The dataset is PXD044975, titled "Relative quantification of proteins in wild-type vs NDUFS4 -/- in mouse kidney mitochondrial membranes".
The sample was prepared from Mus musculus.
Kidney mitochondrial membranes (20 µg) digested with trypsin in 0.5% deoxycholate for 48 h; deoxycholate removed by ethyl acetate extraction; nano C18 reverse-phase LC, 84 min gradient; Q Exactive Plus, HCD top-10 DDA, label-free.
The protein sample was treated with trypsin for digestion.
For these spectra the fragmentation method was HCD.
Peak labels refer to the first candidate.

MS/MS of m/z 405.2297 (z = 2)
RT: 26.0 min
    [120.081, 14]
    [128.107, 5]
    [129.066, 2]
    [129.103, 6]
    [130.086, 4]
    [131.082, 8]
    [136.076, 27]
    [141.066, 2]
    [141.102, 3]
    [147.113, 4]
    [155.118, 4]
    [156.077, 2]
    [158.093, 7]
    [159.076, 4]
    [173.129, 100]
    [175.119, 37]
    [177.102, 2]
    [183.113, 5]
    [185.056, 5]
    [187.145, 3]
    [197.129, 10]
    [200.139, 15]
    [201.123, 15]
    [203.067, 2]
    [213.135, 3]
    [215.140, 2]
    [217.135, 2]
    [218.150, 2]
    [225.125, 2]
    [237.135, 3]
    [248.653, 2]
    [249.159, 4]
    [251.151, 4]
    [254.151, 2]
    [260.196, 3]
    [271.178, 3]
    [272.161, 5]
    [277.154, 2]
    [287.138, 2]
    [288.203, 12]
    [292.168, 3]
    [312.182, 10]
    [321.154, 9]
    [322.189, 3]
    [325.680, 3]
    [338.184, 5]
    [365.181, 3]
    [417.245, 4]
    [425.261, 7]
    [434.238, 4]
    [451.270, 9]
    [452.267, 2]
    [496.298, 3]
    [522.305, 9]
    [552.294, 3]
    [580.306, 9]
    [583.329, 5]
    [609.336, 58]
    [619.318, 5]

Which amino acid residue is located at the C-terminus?
Arginine, R.

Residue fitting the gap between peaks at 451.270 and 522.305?
A gap of 71.035 fits alanine (A), residue mass 71.037.

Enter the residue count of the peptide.
Residue count: 7.

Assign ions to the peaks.
175.119 → y1 +R
338.184 → y2 +Y
451.270 → y3 +L
522.305 → y4 +A
609.336 → y5 +S
201.123 → b2 +SL
158.093 → y1-NH3
321.154 → y2-NH3
434.238 → y3-NH3
183.113 → b2-H2O
173.129 → a2
131.082 → SA-CO internal
141.066 → SA-H2O internal
159.076 → SA internal
249.159 → LY-CO internal
254.151 → LSA-H2O internal
272.161 → LSA internal
277.154 → LY internal
136.076 → Imm-Y

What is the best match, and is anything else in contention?
#1 SLSALYR | secure